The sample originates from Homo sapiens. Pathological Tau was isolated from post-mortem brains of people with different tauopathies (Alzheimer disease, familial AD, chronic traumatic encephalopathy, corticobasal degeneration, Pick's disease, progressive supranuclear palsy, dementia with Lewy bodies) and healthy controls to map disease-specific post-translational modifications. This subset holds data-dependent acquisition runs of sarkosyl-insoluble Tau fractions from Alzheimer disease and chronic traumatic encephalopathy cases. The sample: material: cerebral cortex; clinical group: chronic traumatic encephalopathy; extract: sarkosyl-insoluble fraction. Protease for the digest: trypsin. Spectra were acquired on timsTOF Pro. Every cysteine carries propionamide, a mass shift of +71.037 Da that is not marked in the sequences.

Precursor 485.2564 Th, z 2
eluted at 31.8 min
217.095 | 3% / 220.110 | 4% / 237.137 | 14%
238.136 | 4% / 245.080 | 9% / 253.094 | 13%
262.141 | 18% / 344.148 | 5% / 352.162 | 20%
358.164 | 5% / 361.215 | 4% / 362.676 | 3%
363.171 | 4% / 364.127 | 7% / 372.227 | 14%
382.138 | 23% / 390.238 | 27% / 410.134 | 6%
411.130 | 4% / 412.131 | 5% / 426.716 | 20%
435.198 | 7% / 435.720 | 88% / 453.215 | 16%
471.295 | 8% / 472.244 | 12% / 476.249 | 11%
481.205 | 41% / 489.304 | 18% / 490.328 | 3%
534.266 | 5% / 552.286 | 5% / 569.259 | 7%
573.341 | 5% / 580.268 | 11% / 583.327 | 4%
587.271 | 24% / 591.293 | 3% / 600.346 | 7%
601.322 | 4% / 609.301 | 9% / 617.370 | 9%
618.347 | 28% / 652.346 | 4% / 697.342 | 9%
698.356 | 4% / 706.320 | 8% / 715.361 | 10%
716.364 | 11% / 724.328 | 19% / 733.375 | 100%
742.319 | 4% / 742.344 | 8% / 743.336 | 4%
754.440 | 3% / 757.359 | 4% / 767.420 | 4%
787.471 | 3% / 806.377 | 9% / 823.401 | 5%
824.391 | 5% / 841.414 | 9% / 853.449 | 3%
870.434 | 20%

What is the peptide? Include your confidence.
VHDEVKDK
Probability correct: 0.99

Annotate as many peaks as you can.
y2 262.141; y3 390.238; y4 489.304; y5 618.347; y6 733.375; y7 870.434; y7^2 435.720; b2 237.137; b3 352.162; b4 481.205; b5 580.268; b7 823.401; y3-18 372.227; y4-18 471.295; y5-17 601.322; y6-18 715.361; y7-18^2 426.716; b7-17 806.377; p-18^2 476.249; internal HD 253.094; internal DEV 344.148; internal HDE-18 364.127; internal HDE 382.138; internal DEVK 472.244